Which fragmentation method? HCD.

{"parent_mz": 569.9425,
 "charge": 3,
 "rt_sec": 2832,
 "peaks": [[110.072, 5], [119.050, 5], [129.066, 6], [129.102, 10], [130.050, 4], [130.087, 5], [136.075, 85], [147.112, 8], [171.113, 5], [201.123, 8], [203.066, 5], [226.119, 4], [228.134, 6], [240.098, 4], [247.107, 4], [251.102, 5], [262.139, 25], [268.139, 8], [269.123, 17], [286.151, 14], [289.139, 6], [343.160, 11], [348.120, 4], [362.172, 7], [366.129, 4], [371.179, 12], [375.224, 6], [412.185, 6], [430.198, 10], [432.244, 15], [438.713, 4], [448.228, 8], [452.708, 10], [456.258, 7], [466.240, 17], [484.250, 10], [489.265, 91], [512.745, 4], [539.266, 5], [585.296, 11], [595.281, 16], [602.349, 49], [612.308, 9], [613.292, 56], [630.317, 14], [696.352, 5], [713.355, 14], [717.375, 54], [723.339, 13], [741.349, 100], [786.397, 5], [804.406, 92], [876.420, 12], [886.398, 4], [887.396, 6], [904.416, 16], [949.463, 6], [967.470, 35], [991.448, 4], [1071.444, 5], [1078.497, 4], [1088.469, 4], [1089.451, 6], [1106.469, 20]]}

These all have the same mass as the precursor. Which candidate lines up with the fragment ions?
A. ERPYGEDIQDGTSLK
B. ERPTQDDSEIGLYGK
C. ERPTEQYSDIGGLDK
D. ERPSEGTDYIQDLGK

C, which is ERPTEQYSDIGGLDK. For the b and y ions, the match counts are 2 for A, 4 for B, 18 for C and 3 for D.

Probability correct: 99%
Assignments: 129.102 (y1-H2O) | 130.087 (y1-NH3) | 136.075 (Y immonium) | 147.112 (y1) | 171.113 (internal-IG) | 203.066 (internal-SD) | 228.134 (internal-IGG) | 251.102 (internal-YS) | 262.139 (y2) | 268.139 (b2-H2O) | 269.123 (b2-NH3) | 286.151 (b2) | 343.160 (internal-DIGG) | 348.120 (internal-YSD-H2O) | 362.172 (b6-H2O 2+) | 366.129 (internal-YSD) | 371.179 (b6 2+) | 375.224 (y3) | 432.244 (y4) | 452.708 (b7 2+) | 456.258 (a4) | 466.240 (b4-H2O) | 484.250 (b4) | 489.265 (y5) | 539.266 (y10-H2O 2+) | 585.296 (a5) | 595.281 (b5-H2O) | 602.349 (y6) | 613.292 (b5) | 713.355 (a6) | 717.375 (y7) | 723.339 (b6-H2O) | 741.349 (b6) | 786.397 (y8-H2O) | 804.406 (y8) | 876.420 (a7) | 886.398 (b7-H2O) | 904.416 (b7) | 949.463 (y9-H2O) | 967.470 (y9) | 991.448 (b8) | 1078.497 (y10-NH3) | 1088.469 (b9-H2O) | 1089.451 (b9-NH3) | 1106.469 (b9)